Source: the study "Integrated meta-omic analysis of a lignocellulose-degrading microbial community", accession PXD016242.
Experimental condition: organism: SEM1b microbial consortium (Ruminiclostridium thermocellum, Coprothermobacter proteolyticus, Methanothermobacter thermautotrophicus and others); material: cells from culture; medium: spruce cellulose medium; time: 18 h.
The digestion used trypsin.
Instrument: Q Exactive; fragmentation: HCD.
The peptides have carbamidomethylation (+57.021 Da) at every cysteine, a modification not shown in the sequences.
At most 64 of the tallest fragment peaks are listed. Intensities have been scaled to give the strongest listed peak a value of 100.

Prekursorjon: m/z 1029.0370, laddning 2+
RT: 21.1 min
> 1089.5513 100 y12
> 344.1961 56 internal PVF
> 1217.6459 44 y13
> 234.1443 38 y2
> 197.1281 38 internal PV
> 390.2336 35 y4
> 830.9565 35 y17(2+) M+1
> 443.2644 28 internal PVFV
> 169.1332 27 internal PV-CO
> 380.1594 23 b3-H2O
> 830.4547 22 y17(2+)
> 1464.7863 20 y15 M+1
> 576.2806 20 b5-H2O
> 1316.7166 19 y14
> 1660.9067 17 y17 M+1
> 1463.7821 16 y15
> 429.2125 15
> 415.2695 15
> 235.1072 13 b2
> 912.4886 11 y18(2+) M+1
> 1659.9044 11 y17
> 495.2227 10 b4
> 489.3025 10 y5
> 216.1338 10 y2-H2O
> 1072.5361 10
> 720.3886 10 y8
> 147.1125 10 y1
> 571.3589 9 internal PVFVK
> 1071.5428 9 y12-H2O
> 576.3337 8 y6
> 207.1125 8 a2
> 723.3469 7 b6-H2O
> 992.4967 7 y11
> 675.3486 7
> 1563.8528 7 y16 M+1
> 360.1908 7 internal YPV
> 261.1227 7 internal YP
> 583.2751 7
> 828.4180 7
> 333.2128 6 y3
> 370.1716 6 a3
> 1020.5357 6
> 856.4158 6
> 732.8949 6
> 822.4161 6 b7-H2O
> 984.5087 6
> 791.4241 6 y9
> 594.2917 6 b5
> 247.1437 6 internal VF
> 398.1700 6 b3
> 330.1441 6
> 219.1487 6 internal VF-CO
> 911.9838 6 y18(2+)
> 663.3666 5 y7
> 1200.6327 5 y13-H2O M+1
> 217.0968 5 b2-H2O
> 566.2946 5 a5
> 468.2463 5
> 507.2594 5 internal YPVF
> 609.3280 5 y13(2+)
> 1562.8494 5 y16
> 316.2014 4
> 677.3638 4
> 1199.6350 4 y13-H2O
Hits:
1. FSYPVFVKPSNAGSSVGVSK (near certain, 99%)
Modifications: none | Molecular formula: C95H145N23O28 | Theoretical neutral mass: 2056.0629 Da | Precursor error: -1.7 ppm | Matched intensity: 88% | From protein: D-alanine--D-alanine ligase (ddl, A3DGS7) | Protein positions: 191-210 | Neutral mass: 2056.059 Da | Residues whose order the peaks leave open: F1-S2, S10-N11